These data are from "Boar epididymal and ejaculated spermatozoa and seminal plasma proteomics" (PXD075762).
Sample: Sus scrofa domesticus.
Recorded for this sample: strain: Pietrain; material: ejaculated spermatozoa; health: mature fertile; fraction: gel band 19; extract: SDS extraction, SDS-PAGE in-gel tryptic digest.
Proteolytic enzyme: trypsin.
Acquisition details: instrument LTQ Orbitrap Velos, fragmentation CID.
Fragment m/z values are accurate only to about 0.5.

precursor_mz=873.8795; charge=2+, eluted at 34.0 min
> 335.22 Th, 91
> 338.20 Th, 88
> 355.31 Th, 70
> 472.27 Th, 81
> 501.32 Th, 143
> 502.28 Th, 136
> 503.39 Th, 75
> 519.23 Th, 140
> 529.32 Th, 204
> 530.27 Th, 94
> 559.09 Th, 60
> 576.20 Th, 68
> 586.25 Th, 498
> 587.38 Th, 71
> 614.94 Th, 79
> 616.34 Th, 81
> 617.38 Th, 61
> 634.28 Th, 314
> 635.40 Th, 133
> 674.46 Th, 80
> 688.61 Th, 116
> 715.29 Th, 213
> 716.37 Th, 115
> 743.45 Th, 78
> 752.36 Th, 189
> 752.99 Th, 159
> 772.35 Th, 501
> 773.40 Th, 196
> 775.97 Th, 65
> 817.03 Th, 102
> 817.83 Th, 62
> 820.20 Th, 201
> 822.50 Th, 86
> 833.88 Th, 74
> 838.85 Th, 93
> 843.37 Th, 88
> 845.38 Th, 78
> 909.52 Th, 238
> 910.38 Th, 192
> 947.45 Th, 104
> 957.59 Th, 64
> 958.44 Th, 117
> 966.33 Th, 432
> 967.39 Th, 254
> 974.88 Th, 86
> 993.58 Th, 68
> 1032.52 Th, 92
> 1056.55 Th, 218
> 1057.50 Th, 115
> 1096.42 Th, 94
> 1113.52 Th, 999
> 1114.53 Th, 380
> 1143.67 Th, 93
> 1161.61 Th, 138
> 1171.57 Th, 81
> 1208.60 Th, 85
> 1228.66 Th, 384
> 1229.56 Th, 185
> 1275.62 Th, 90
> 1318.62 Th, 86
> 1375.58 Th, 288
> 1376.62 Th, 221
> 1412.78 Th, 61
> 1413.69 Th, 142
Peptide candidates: {"NEKFDFGHWGH[+57.0215]C[+57.0215]R": 0.45, "NEKFDFGH[+57.0215]WGHC[+57.0215]R": 0.25}
The site of the modification is ambiguous.
Peak assignments (first sequence):
335.22  y2
355.31  b3-NH3
501.32  b4-H2O
519.23  b4
529.32  y3
530.27  y3 iso1
586.25  y4
587.38  y4 iso1
614.94  y9++
616.34  b5-H2O
634.28  b5
635.40  b5 iso1
743.45  y11-H2O++
752.36  y11++
772.35  y5
773.40  y5 iso1
817.03  y12++
909.52  y6
947.45  a8
957.59  b8-H2O
958.44  b8-NH3
966.33  y7
967.39  y7 iso1
1096.42  y8-NH3
1113.52  y8
1114.53  y8 iso1
1161.61  b9
1228.66  y9
1229.56  y9 iso1
1375.58  y10
1376.62  y10 iso1
1412.78  b11